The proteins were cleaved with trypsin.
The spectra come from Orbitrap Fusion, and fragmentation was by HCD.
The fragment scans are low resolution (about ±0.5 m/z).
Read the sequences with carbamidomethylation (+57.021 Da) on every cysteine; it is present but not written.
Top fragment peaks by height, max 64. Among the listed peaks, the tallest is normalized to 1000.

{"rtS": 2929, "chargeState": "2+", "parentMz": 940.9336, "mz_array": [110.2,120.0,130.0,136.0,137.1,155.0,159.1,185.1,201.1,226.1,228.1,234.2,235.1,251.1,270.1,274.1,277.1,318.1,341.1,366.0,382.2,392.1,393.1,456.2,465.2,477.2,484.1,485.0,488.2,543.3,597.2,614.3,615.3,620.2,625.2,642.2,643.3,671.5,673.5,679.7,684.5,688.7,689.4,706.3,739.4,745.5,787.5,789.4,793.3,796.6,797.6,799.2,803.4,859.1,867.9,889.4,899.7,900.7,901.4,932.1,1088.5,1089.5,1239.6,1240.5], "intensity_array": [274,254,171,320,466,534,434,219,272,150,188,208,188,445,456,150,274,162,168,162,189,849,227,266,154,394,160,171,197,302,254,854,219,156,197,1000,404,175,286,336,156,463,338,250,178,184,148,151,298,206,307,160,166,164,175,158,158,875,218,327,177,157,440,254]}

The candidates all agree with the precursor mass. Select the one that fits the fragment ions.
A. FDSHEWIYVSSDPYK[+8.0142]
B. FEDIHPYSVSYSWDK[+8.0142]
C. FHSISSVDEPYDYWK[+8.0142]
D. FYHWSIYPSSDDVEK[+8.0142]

Choice B, FEDIHPYSVSYSWDK[+8.0142].

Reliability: 0.99
Ion assignments: 155.0 (y1+), 270.1 (y2+), 456.2 (y3+), 543.3 (y4+), 706.3 (y5+), 793.3 (y6+), 1239.6 (y10+), 620.2 (y10++), 688.7 (y11++), 745.5 (y12++), 277.1 (b2+), 392.1 (b3+), 642.2 (b5+), 739.4 (b6+), 1088.5 (b9+), 137.1 (y1-H2O+), 477.2 (a4+), 614.3 (a5+), 932.1 (p-H2O++), 136.0 (immonium Y), 159.1 (immonium W), 393.1 (b3+ M+1), 643.3 (b5+ M+1), 1240.5 (y10+ M+1)